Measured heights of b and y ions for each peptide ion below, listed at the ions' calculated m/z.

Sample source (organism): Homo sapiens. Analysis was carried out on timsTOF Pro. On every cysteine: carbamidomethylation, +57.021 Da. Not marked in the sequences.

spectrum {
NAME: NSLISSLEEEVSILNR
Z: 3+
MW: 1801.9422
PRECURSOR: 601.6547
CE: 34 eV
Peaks
(602.362 100%) y5
(402.246 62%) y3
(701.430 47%) y6
(289.162 36%) y2
(315.166 36%) b3
(601.325 31%) y10 2+
(830.473 28%) y7
(428.250 27%) b4
(715.398 26%) b7
(959.516 24%) y8
(844.441 22%) b8
(602.314 21%) b6
(515.282 21%) b5
(973.484 19%) b9
(515.330 19%) y4
(1201.642 16%) y10
(1102.526 6%) b10
(1088.558 3%) y9
}

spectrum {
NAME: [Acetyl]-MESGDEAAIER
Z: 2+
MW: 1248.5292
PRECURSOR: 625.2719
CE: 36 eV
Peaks
(688.362 100%) y6
(303.101 66%) b2
(417.246 51%) y3
(860.411 47%) y8
(559.320 41%) y5
(947.443 39%) y9
(488.283 31%) y4
(304.162 22%) y2
(691.224 18%) b6
(1076.485 11%) y10
(803.389 10%) y7
}

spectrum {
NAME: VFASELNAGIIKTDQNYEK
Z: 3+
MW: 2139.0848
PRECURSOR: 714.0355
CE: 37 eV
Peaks
(911.963 100%) y16 2+
(897.395 89%) y7
(534.256 74%) b5
(803.925 70%) y14 2+
(747.383 69%) y13 2+
(553.262 66%) y4
(276.155 64%) y2
(947.481 62%) y17 2+
(681.320 56%) y5
(868.447 47%) y15 2+
(1138.574 34%) y9
(1025.490 33%) y8
(1021.015 21%) y18 2+
(796.347 19%) y6
}

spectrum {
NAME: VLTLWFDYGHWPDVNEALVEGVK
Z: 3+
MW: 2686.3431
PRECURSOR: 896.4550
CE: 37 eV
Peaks
(635.338 100%) y12 2+
(644.398 86%) y6
(314.207 70%) b3
(825.418 70%) y15 2+
(1131.037 69%) y19 2+
(760.439 67%) b6
(906.949 67%) y16 2+
(427.292 64%) b4
(432.245 63%) y4
(964.463 63%) y17 2+
(1238.103 61%) y21 2+
(1232.610 55%) b10
(796.907 54%) y14 2+
(865.422 54%) b14 2+
(1128.560 54%) b19 2+
(1037.997 52%) y18 2+
(531.314 48%) y5
(875.466 48%) b7
(1187.579 45%) y20 2+
(1038.530 38%) b8
(844.477 37%) y8
(303.203 36%) y3
(715.435 34%) y7
(613.371 30%) b5
(958.520 27%) y9
(1269.668 27%) y12
(815.888 7%) b13 2+
}

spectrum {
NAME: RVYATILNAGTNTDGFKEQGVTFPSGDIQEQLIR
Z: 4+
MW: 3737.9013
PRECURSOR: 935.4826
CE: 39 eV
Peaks
(786.447 100%) y6
(628.336 53%) y11 2+
(817.493 52%) b7
(401.287 49%) y3
(847.928 47%) b16 2+
(501.790 44%) b9 2+
(529.346 40%) y4
(1059.595 38%) b10
(409.250 38%) b7 2+
(931.536 35%) b8
(830.439 34%) y15 2+
(704.409 32%) b6
(1040.526 32%) b19 2+
(1255.664 31%) y11
(658.388 31%) y5
(1369.175 30%) y25 2+
(419.240 30%) b3
(1014.558 28%) y8
(701.870 26%) y12 2+
(745.884 25%) b14 2+
(1420.696 25%) b27 2+
(591.325 24%) b5
(637.846 24%) b12 2+
(1002.573 24%) b9
(774.394 23%) b15 2+
(1169.095 23%) b22 2+
(1242.630 23%) b23 2+
(1158.611 21%) y10
(490.277 19%) b4
(1125.082 19%) y20 2+
(1118.572 19%) b21 2+
(1340.664 17%) y24 2+
(1069.037 17%) b20 2+
(1274.685 17%) b12
(1402.733 16%) y12
(1071.579 14%) y9
(1160.642 11%) b11
(899.531 9%) y7
(1461.715 7%) y27 2+
(1182.595 3%) y21 2+
}

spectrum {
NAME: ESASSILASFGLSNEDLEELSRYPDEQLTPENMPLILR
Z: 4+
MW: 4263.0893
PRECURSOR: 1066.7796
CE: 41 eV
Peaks
(964.993 100%) y16 2+
(462.183 97%) b5
(1484.688 95%) b27 2+
(541.805 93%) y9 2+
(688.351 88%) b7
(592.329 77%) y10 2+
(856.507 59%) y7
(1082.603 59%) y9
(611.424 50%) y5
(742.464 50%) y6
(985.550 50%) y8
(1183.650 50%) y10
(759.388 35%) b8
(846.420 10%) b9
}

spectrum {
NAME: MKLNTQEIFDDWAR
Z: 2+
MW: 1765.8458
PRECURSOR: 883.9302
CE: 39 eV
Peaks
(1051.484 100%) y8
(662.289 92%) y5
(1179.543 81%) y9
(487.270 79%) b4
(547.262 75%) y4
(716.376 75%) b6
(1394.634 69%) y11
(373.227 64%) b3
(1280.591 18%) y10
(175.119 7%) y1
}

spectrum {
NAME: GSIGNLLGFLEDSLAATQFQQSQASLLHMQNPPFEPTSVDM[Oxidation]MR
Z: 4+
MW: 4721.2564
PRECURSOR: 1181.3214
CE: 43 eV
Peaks
(1123.524 100%) y19 2+
(712.399 91%) b8
(711.823 90%) y12 2+
(541.236 77%) y9 2+
(1394.646 67%) y24 2+
(655.377 58%) b7
(832.874 52%) y14 2+
(1330.617 49%) y23 2+
(1487.774 48%) b15
(1422.639 47%) y12
(1159.042 44%) y20 2+
(1081.465 43%) y9
(1558.811 34%) b16
(859.467 33%) b9
(952.423 7%) y8
}

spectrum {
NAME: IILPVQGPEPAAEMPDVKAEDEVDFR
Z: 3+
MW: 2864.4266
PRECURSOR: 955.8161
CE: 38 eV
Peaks
(710.341 100%) y12 2+
(780.352 61%) y6
(959.946 48%) y17 2+
(437.312 46%) b4
(775.861 41%) y13 2+
(1101.505 38%) y20 2+
(1263.594 38%) y23 2+
(664.439 30%) b6
(909.395 29%) y7
(1320.136 28%) y24 2+
(721.461 27%) b7
}

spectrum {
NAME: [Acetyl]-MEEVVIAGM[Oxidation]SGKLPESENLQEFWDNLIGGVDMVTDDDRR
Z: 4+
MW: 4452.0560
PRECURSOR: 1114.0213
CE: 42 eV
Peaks
(531.212 100%) b4
(1191.045 64%) y20 2+
(980.456 59%) b18 2+
(630.280 58%) b5
(814.401 52%) b7
(702.349 51%) b13 2+
(1105.490 50%) b10
(1018.458 44%) b9
(645.807 42%) b12 2+
(1247.587 42%) y21 2+
(639.791 42%) y11 2+
(815.397 39%) b15 2+
(303.101 39%) b2
(1127.016 36%) y19 2+
(446.247 35%) y3
(923.434 34%) b17 2+
(988.960 32%) y17 2+
(743.364 31%) b6
(1036.998 31%) b19 2+
(1062.494 26%) y18 2+
(871.423 26%) b8
(432.144 25%) b3
(1239.082 23%) b22 2+
(895.921 21%) y16 2+
(1525.693 21%) y26 2+
(1290.607 18%) b12
(1403.691 13%) b13
}

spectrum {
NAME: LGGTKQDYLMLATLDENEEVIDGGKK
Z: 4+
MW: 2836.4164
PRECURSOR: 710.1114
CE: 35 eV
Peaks
(723.360 100%) y13 2+
(863.426 61%) b8
(809.402 44%) y15 2+
(504.278 38%) y5
(810.919 38%) b15 2+
(976.510 34%) b9
(865.944 30%) y16 2+
(666.818 27%) y12 2+
(931.464 27%) y17 2+
(773.883 25%) y14 2+
(700.362 21%) b7
(974.515 21%) y9
(845.473 18%) y8
(1088.558 14%) y10
(932.461 13%) b17 2+
(1107.550 11%) b10
(617.362 10%) y6
(716.430 10%) y7
(1445.712 9%) y13
}

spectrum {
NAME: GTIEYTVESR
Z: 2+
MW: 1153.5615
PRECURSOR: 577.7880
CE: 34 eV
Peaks
(883.416 100%) y7
(262.151 73%) y2
(564.266 66%) b5
(591.310 63%) y5
(754.373 53%) y6
(272.160 42%) b3
}

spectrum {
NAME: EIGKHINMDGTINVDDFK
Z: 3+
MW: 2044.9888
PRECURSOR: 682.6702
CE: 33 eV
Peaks
(524.235 100%) y4
(623.304 61%) y5
(902.438 60%) y16 2+
(369.177 58%) y6 2+
(425.719 56%) y7 2+
(1123.527 52%) y10
(598.790 44%) b11 2+
(850.430 43%) y7
(678.393 38%) b6
(792.436 28%) b7
(409.208 20%) y3
(1008.500 16%) y9
(737.346 8%) y6
(562.267 6%) y10 2+
}